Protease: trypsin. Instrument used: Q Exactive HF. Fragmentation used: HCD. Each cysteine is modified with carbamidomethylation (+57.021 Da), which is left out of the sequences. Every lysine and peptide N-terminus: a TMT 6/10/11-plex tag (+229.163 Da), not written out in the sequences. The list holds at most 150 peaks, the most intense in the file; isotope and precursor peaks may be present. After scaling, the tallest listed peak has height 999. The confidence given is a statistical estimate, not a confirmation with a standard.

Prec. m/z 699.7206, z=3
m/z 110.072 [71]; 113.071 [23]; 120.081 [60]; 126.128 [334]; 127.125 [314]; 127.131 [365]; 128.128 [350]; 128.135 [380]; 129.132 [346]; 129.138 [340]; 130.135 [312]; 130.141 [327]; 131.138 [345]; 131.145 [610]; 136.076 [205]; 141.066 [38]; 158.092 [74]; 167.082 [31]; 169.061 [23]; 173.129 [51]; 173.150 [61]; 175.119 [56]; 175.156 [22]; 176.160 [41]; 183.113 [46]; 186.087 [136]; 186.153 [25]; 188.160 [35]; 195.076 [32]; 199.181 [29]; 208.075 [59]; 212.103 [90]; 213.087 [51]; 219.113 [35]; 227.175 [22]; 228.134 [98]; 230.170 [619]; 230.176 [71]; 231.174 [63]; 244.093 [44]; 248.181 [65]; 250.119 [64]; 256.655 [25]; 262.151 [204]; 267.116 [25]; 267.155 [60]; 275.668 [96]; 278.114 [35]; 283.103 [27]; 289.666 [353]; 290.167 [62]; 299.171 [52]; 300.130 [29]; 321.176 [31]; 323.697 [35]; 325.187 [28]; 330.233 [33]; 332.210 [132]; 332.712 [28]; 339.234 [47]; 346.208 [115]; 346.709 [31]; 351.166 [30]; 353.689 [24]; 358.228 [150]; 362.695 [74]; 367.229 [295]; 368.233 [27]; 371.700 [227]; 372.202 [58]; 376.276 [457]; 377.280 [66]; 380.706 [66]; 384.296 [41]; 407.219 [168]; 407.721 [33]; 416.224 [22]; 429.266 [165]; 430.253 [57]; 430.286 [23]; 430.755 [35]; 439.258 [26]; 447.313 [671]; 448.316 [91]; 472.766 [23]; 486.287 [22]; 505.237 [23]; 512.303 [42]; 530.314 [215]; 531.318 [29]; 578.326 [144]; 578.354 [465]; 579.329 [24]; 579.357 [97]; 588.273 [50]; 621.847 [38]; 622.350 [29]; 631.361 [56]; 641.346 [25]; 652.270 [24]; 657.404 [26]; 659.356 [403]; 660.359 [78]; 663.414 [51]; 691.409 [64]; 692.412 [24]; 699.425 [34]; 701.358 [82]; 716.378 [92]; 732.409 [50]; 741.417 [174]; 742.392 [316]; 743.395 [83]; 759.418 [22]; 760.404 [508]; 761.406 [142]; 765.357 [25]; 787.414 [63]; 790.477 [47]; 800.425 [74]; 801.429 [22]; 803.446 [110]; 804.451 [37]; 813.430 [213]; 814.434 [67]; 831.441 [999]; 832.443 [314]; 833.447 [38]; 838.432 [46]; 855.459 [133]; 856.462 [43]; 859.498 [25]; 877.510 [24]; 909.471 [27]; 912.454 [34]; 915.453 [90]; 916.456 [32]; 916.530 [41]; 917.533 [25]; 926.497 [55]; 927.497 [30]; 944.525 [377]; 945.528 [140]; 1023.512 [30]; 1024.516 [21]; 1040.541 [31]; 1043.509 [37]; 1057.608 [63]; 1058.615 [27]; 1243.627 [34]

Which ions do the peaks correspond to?
y1 376.276, y2 447.313, y3 578.354, y4 741.417, y5 855.459, y6 926.497, y7 1040.541, b1 358.228, b2 429.266, b3 530.314, b4 659.356, b5 760.404, b6 831.441, b7 944.525, b8 1057.608, y2-NH3 430.286, y4-NH3 2+ 362.695, y5-NH3 838.432, y6-NH3 909.471, y7-NH3 1023.512, b3-H2O 512.303, b4-H2O 641.346, b5-H2O 742.392, b6-H2O 813.430, a1 330.233, a4 631.361, a5 732.409, a6 803.446, a7 916.530, int. NA-CO 158.092, int. NA 186.087, int. IL-CO 199.181, int. IL 227.175, int. LN 228.134, int. NY-CO 250.119, int. NY 278.114, int. LNA 299.171, int. NAN 300.130, immonium Y 136.076, tag ion 230.170, reporter 126.128, reporter 127.125, reporter 127.131, reporter 128.128, reporter 128.135, reporter 129.132, reporter 129.138, reporter 130.135, reporter 130.141, reporter 131.138, reporter 131.145, tag ion 13C 231.174, y1 13C 377.280, y2 13C 448.316, b3 13C 531.318, y3 13C 579.357, b4 13C 660.359, b5-H2O 13C 743.395, b5 13C 761.406, a6 13C 804.451, b6-H2O 13C 814.434, b6 13C 832.443, b6 13C2 833.447, y5 13C 856.462, a7 13C 917.533, y6 13C 927.497, b7 13C 945.528, y7-NH3 13C 1024.516, b8 13C 1058.615

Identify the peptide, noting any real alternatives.
  QATETAILNANYMAK - near certain, 99%

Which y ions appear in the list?
y1, y2, y3, y4, y5, y6 and y7.

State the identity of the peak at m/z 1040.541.
The ion y7 accounts for m/z 1040.541: the last 7 residues (NANYMAK), charge 1+.

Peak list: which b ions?
b1, b2, b3, b4, b5, b6, b7 and b8.